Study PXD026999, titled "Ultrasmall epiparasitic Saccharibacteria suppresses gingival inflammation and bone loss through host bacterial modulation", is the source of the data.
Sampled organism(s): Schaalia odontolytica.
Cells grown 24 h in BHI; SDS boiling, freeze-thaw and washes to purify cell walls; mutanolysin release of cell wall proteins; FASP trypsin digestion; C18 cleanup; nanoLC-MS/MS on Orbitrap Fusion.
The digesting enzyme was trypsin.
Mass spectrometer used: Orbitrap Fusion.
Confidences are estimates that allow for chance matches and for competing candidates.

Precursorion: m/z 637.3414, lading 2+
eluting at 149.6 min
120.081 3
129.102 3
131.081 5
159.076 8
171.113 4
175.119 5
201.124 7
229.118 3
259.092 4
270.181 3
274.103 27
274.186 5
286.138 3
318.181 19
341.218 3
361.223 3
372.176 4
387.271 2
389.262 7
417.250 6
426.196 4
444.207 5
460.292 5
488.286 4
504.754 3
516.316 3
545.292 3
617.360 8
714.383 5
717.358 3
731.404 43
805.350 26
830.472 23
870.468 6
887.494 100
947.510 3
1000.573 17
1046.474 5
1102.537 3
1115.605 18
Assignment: SADLGVNTEVIR, very high, 99%
Modified residues: none
Formula: C53H92N16O20
Share of listed intensity explained: 73%
Bonds covered: 9 of 11
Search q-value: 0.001
Protein match: Collagen triple helix repeat (20 copies) (APY09_04280, A0A0V8RZW3)
Protein positions: 2-13
Taxon: Schaalia odontolytica
Precursor neutral mass: 1272.668 Da
Order not fixed by the main ion series: S1-A2, V10-I11
Marked peaks: 131.081 = a2; 159.076 = b2; 171.113 = int(LG); 175.119 = y1; 201.124 = int(DL-28); 229.118 = int(DL); 270.181 = int(LGV); 274.103 = b3; 286.138 = int(DLG); 387.271 = y3; 426.196 = b5-18; 444.207 = b5; 516.316 = y4; 617.360 = y5; 714.383 = y6-17; 731.404 = y6; 830.472 = y7; 870.468 = y8-17; 887.494 = y8; 1000.573 = y9; 1115.605 = y10